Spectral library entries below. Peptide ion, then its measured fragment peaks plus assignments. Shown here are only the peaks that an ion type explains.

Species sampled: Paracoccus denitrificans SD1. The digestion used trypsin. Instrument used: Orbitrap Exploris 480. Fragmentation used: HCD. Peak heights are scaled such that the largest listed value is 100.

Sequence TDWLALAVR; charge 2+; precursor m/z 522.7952
74.061	9	a1
86.097	35	imm. L/I
157.133	4	internal-LA-CO
159.092	100	imm. W
175.119	17	y1
185.128	4	internal-LA
189.087	16	a2
217.082	21	b2
257.160	2	y2-NH3
272.176	14	internal-WL-CO
274.186	3	y2
300.170	5	internal-WL
302.114	5	internal-DW
345.225	14	y3
385.150	5	b3-H2O
403.161	16	b3
406.247	8	y7-NH3++
458.309	24	y4
529.345	81	y5
642.430	52	y6
828.507	31	y7
943.537	5	y8
Probability correct: 99%

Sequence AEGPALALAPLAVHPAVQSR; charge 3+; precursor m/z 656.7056
155.081	15	internal-GP
157.134	10	internal-AL-CO
169.097	17	internal-PA
173.092	17	a2
175.119	14	y1
185.128	16	internal-AL
201.087	15	b2
211.144	8	internal-PL
226.118	27	internal-GPA
256.166	8	internal-ALA
282.181	26	internal-PAL
337.149	12	b4-H2O
353.219	15	internal-PALA
466.302	8	internal-PALAL
482.771	8	y9++
511.288	11	a6
518.309	8	internal-PLAVH
537.340	8	internal-PALALA
539.285	12	b6
587.838	100	y11++
623.357	54	y12++
679.898	37	y13++
715.417	52	y14++
771.961	15	y15++
893.497	24	y8
964.538	17	y9
1245.717	9	y12
Probability correct: 99%